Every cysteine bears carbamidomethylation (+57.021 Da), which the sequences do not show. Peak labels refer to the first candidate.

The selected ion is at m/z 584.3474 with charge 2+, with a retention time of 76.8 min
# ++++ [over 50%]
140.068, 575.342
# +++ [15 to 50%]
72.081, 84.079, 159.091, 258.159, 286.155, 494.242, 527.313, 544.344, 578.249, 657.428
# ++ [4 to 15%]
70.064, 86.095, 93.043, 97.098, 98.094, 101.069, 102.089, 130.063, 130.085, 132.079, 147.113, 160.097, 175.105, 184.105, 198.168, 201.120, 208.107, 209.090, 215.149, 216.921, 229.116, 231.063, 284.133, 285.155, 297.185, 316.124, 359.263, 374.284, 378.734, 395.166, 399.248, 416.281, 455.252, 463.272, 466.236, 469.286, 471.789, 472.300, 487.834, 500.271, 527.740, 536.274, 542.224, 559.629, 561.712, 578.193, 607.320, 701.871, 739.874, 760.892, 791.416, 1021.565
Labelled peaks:
70.064: P immonium
72.081: V immonium
84.079: K-NH3 immonium
86.095: L/I immonium
101.069: a1
130.085: y1-NH3
147.113: y1
159.091: W immonium
208.107: b2-H2O
209.090: b2-NH3
258.159: int. WV-CO
285.155: int. QGV
286.155: int. WV
359.263: y3
395.166: b3-NH3
416.281: y4
463.272: y8-NH3^2
471.789: y8^2
494.242: b4-NH3
527.313: y5-NH3
544.344: y5
575.342: parent-H2O^2
607.320: b5-NH3
657.428: y6
791.416: b7-H2O
1021.565: b9
First choice: QPWVIQGVLK, 0.99
Modified residues: none | Share of listed intensity explained: 55% | Cleavages seen: 6 of 9 | Organism: Haloferax mediterranei | Residues the ladder does not order: Q1-P2, W3-V4, V8-L9

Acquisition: Sample species: Haloferax mediterranei ATCC 33500. Sample details: strain: R-4 (ATCC 33500); material: membrane fraction (detergent micelles); genotype: wild type; treatment: anaerobic with 50 mM nitrate (denitrifying); time: 6 days anaerobic incubation; medium: 20% salt water with 0.5% yeast extract; extract: Triton X-100 solubilised membrane proteins; method: reversed-phase peptide LC, positive ESI QTOF, Auto MS/MS. Protease: trypsin. The technique used to fragment the peptides was CID.